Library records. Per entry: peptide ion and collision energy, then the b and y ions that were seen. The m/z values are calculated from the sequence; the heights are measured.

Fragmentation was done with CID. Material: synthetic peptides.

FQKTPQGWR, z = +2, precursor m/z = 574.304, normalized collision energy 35
175.119; 15 y1 / 253.142; 1 b4++ / 276.134; 374 b2 / 322.169; 10 y5++ / 361.198; 14 y2 / 372.693; 8 y6++ /
394.208; 3 b7++ / 404.229; 159 b3 / 418.220; 59 y3 / 436.741; 421 y7++ / 487.248; 46 b8++ / 500.770; 69 y8++ /
505.277; 436 b4 / 546.278; 62 y4 / 602.330; 7 b5 / 643.331; 999 y5 / 730.388; 28 b6 / 744.379; 818 y6 /
787.410; 18 b7 / 872.474; 720 y7 / 973.489; 36 b8 / 1000.532; 14 y8

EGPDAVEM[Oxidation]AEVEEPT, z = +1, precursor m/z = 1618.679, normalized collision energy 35
569.257; 15 b6 / 574.272; 3 y5 / 698.299; 24 b7 / 703.314; 1 y6 / 774.352; 1 y7 / 845.335; 32 b8 /
916.372; 82 b9 / 921.387; 14 y8 / 1045.414; 144 b10 / 1050.430; 14 y9 / 1144.483; 327 b11 / 1149.498; 3 y10 /
1220.535; 10 y11 / 1273.525; 337 b12 / 1335.562; 1 y12 / 1402.568; 999 b13 / 1432.615; 20 y13 / 1489.636; 2 y14 /
1499.621; 26 b14

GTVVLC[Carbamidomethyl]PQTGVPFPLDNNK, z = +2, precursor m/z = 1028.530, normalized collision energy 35
357.213; 15 b4 / 375.199; 34 y3 / 470.297; 45 b5 / 490.226; 53 y4 / 522.280; 3 y9++ / 601.314; 7 y11++ /
603.310; 17 y5 / 630.328; 82 b6 / 665.344; 9 y12++ / 700.362; 522 y6 / 713.870; 18 y13++ / 727.381; 21 b7 /
793.885; 115 y14++ / 847.431; 13 y7 / 850.427; 87 y15++ / 855.439; 35 b8 / 899.961; 117 y16++ / 944.484; 999 y8 /
949.496; 27 y17++ / 956.487; 65 b9 / 1013.508; 48 b10 / 1043.552; 46 y9 / 1100.573; 116 y10 / 1112.577; 367 b11 /
1201.621; 84 y11 / 1209.630; 9 b12 / 1329.680; 7 y12 / 1356.698; 285 b13 / 1426.733; 476 y13 / 1453.751; 3 b14 /
1566.835; 45 b15 / 1586.763; 142 y14 / 1681.862; 22 b16 / 1699.847; 38 y15 / 1795.905; 11 b17 / 1798.916; 5 y16 /
1909.948; 5 b18

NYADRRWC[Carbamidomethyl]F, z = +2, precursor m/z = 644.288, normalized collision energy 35
278.114; 40 b2 / 326.117; 35 y2 / 349.151; 22 b3 / 388.694; 39 b6++ / 412.703; 999 y5++ / 464.178; 30 b4 /
470.216; 17 y6++ / 481.733; 20 b7++ / 505.735; 19 y7++ / 512.196; 21 y3 / 561.749; 68 b8++ / 587.267; 29 y8++ /
620.279; 26 b5 / 668.297; 38 y4 / 776.380; 44 b6 / 824.398; 45 y5 / 939.425; 3 y6 / 962.459; 1 b7 /
1010.463; 2 y7 / 1122.490; 1 b8 / 1173.526; 1 y8

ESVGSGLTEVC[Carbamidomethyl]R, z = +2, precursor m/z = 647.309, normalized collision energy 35
217.082; 16 b2 / 316.150; 24 b3 / 335.150; 383 y2 / 373.172; 27 b4 / 389.200; 9 y6++ / 434.218; 413 y3 /
460.204; 97 b5 / 461.227; 49 y8++ / 489.737; 181 y9++ / 517.225; 30 b6 / 539.271; 521 y10++ / 563.261; 460 y4 /
582.788; 45 y11++ / 630.309; 179 b7 / 664.308; 999 y5 / 731.357; 45 b8 / 777.392; 216 y6 / 834.414; 691 y7 /
860.400; 59 b9 / 921.446; 232 y8 / 959.468; 63 b10 / 978.467; 452 y9 / 1077.536; 36 y10 / 1119.499; 26 b11 /
1164.568; 5 y11

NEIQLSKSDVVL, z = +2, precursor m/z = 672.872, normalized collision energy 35
231.170; 155 y2 / 244.093; 58 b2 / 330.239; 13 y3 / 357.177; 144 b3 / 374.216; 3 y7++ / 407.227; 3 b7++ /
445.266; 4 y4 / 485.235; 74 b4 / 494.787; 5 y9++ / 508.256; 113 b9++ / 532.298; 26 y5 / 551.329; 39 y10++ /
557.791; 962 b10++ / 598.320; 320 b5 / 607.325; 999 b11++ / 660.393; 69 y6 / 685.352; 115 b6 / 747.425; 147 y7 /
813.446; 59 b7 / 860.509; 99 y8 / 900.479; 25 b8 / 988.567; 122 y9 / 1015.505; 91 b9 / 1101.651; 51 y10 /
1114.574; 685 b10 / 1213.642; 34 b11 / 1230.694; 1 y11

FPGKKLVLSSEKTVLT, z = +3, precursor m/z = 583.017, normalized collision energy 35
215.626; 2 b4++ / 233.150; 24 y2 / 245.128; 18 b2 / 281.184; 1 y5++ / 302.150; 3 b3 / 332.218; 1 y3 /
336.216; 1 b6++ / 385.750; 22 b7++ / 389.221; 3 y7++ / 430.245; 11 b4 / 433.266; 18 y4 / 442.292; 144 b8++ /
485.808; 66 b9++ / 489.279; 8 y9++ / 529.324; 64 b10++ / 538.814; 19 y10++ / 558.340; 15 b5 / 561.361; 33 y5 /
593.845; 15 b11++ / 657.893; 34 b12++ / 659.403; 28 y12++ / 671.424; 17 b6 / 690.403; 46 y6 / 708.417; 66 b13++ /
723.451; 5 y13++ / 751.961; 108 y14++ / 757.951; 348 b14++ / 770.492; 47 b7 / 777.435; 66 y7 / 800.488; 60 y15++ /
814.493; 999 b15++ / 864.467; 112 y8 / 883.576; 31 b8 / 970.608; 10 b9 / 977.551; 19 y9 / 1057.641; 1 b10 /
1076.620; 1 y10 / 1186.683; 4 b11 / 1314.778; 1 b12

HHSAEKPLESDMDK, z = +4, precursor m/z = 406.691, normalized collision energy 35
121.391; 1 b3+++ / 138.066; 34 b2++ / 147.113; 127 y1 / 181.582; 37 b3++ / 188.084; 5 b5+++ / 197.094; 8 y3++ /
217.101; 81 b4++ / 230.782; 4 b6+++ / 254.607; 31 y4++ / 262.140; 91 y2 / 263.133; 16 b7+++ / 275.125; 296 b2 /
281.622; 51 b5++ / 298.123; 100 y5++ / 300.828; 46 b8+++ / 345.670; 34 b6++ / 354.843; 12 y9+++ / 362.157; 66 b3 /
372.853; 112 b10+++ / 393.180; 586 y3 / 394.196; 193 b7++ / 397.857; 999 y10+++ / 411.195; 14 b11+++ / 419.187; 2 y7++ /
421.536; 32 y11+++ / 433.194; 43 b4 / 450.738; 201 b8++ / 467.713; 29 y8++ / 493.217; 94 b13+++ / 496.233; 30 y13+++ /
508.207; 227 y4 / 515.259; 135 b9++ / 531.760; 109 y9++ / 558.775; 32 b10++ / 562.237; 67 b5 / 595.239; 474 y5 /
596.282; 313 y10++ / 616.289; 276 b11++ / 631.800; 51 y11++ / 675.316; 28 y12++ / 690.332; 14 b6 / 724.282; 76 y6 /
739.322; 1 b13++ / 787.385; 1 b7 / 837.366; 5 y7 / 934.419; 39 y8 / 1116.543; 1 b10

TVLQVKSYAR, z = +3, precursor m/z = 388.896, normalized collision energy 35
175.119; 1 y1 / 201.123; 79 b2 / 205.113; 1 y3++ / 246.156; 1 y2 / 248.629; 1 y4++ / 312.677; 2 y5++ /
314.207; 3 b3 / 335.218; 6 b6++ / 362.211; 3 y6++ / 409.219; 2 y3 / 426.240; 12 y7++ / 442.266; 1 b4 /
460.266; 2 b8++ / 482.782; 999 y8++ / 496.251; 11 y4 / 532.317; 44 y9++ / 541.334; 2 b5 / 624.346; 1 y5 /
669.429; 1 b6 / 723.415; 2 y6 / 756.461; 1 b7 / 851.473; 1 y7 / 919.525; 1 b8

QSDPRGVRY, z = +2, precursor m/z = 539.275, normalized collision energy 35
182.081; 7 y1 / 216.098; 3 b2 / 247.640; 3 y4++ / 292.643; 102 b5++ / 321.154; 3 b6++ / 325.690; 3 y5++ /
331.125; 16 b3 / 338.182; 3 y2 / 370.688; 1 b7++ / 374.217; 999 y6++ / 428.178; 2 b4 / 431.730; 9 y7++ /
437.251; 1 y3 / 448.738; 45 b8++ / 475.246; 4 y8++ / 494.272; 16 y4 / 584.279; 3 b5 / 641.300; 1 b6 /
650.373; 1 y5 / 740.369; 2 b7 / 747.426; 26 y6 / 862.453; 3 y7 / 896.470; 4 b8 / 949.485; 1 y8

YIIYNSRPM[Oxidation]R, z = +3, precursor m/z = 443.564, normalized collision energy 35
175.119; 3 y1 / 210.107; 1 y3++ / 277.155; 999 b2 / 288.158; 5 y4++ / 322.154; 1 y2 / 331.674; 32 y5++ /
388.695; 130 y6++ / 390.239; 124 b3 / 419.207; 36 y3 / 455.743; 11 b7++ / 470.227; 733 y7++ / 553.302; 11 b4 /
575.308; 4 y4 / 577.787; 1 b9++ / 583.311; 509 y9++ / 662.340; 1 y5 / 667.345; 6 b5 / 754.377; 1 b6 /
910.478; 1 b7